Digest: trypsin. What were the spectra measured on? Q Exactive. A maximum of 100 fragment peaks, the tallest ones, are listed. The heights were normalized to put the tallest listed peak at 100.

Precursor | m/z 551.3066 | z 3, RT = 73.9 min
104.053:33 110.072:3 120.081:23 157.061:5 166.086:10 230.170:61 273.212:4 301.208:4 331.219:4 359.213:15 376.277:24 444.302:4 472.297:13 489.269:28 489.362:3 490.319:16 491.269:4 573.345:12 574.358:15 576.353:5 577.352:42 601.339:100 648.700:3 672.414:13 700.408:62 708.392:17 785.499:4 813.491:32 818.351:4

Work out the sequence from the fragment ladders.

The precursor ion at m/z 551.3066 carries charge 3+, so its neutral mass is 1650.898 Da.

Starting from water plus a proton (19.018), the y series reads from the C-terminus:
y1 376.277: +357.259 = K(+229.16)
y2 490.319: +114.042 = N
y3 577.352: +87.033 = S
y4 708.392: +131.040 = M
Last y ion to MH+: 943.51 = a gap, left open

We read the b series from the N-terminus, starting from a proton (1.007):
b1 359.213: +358.206 = E with the terminal +229.16
b2 472.297: +113.084 = L/I
b3 601.339: +129.042 = E
b4 700.408: +99.069 = V
b5 813.491: +113.083 = L/I

Joining the ladders at b 813.491 and y 708.392: 131.03 = M

The matched sequence, (+229.16)-ELEVLMMSNK(+229.16), has a theoretical mass of 1650.909 Da. The steps do not tell L from I, so the letters chosen there are not shown by the ladders.

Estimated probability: 99%
Annotation:
601.339: b3
700.408: b4
230.170: intact tag
577.352: y3
104.053: imm(M)
813.491: b5
376.277: y1
708.392: y4
490.319: y2
359.213: b1
472.297: b2
672.414: a4
573.345: a3
331.219: a1
444.302: a2
785.499: a5